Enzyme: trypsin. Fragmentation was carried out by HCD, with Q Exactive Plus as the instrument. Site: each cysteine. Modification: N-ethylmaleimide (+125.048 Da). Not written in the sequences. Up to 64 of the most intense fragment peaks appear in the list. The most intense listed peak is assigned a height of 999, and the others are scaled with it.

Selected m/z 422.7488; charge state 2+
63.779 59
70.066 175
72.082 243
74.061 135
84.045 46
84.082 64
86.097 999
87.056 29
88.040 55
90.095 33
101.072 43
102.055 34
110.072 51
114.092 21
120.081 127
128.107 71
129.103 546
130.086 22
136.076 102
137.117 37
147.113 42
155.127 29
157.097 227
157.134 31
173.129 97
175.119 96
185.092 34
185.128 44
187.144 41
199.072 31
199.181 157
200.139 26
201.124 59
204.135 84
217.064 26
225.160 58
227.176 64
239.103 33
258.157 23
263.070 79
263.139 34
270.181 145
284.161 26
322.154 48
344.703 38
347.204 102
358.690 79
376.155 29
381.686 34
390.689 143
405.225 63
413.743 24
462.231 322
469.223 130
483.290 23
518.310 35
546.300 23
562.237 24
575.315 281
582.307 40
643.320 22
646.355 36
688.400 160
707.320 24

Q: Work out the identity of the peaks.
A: 175.119 -> y1 +R, 347.204 -> y3 +TA, 462.231 -> y4 +D, 575.315 -> y5 +L, 688.400 -> y6 +L, 344.703 -> y6++, 157.097 -> b2 +GV, 270.181 -> b3 +L, 129.103 -> a2, 413.743 -> parent-H2O++, 199.181 -> internal LL-CO, 227.176 -> internal LL, 72.082 -> V immonium, 74.061 -> T immonium, 86.097 -> L/I immonium, 88.040 -> D immonium

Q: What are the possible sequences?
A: GVLLDTAR (high, 95%)

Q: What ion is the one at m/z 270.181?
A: The ion at m/z 270.181 is b3, corresponding to the first 3 residues (GVL), charge 1+.

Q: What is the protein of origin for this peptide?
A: beta-N-acetylhexosaminidase (Hexo2, Q9W3C4), residues 239 to 246.